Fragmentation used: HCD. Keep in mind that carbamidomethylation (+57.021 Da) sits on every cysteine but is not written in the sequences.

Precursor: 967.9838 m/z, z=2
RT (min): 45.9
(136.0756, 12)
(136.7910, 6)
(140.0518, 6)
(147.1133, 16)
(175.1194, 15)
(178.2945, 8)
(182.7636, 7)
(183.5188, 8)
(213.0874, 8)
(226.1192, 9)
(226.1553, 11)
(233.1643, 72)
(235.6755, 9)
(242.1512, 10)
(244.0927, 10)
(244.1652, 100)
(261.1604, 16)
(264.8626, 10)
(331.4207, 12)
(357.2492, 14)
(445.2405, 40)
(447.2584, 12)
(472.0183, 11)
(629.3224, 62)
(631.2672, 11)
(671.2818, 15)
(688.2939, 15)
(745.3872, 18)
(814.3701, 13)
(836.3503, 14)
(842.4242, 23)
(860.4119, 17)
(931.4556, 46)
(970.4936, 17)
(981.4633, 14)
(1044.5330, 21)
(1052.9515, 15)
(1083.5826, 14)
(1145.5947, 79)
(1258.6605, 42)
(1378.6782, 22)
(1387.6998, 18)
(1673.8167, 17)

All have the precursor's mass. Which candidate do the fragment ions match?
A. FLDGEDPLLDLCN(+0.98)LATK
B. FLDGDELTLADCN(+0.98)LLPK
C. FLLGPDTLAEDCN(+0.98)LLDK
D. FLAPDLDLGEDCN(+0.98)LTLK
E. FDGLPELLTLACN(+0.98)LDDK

B, that is, FLDGDELTLADCN(+0.98)LLPK. Matched b and y ions by option: 3 for A, 11 for B, 3 for C, 2 for D and 3 for E.

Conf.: probable
Peaks accounted for:
| m/z | ion |
|---|---|
| 147.1133 | y1 |
| 244.1652 | y2 |
| 357.2492 | y3 |
| 745.3872 | y6 |
| 860.4119 | y7 |
| 931.4556 | y8 |
| 1044.5330 | y9 |
| 1145.5947 | y10 |
| 1258.6605 | y11 |
| 1387.6998 | y12 |
| 261.1604 | b2 |
| 226.1553 | y2-H2O |
| 842.4242 | y7-H2O |
| 233.1643 | a2 |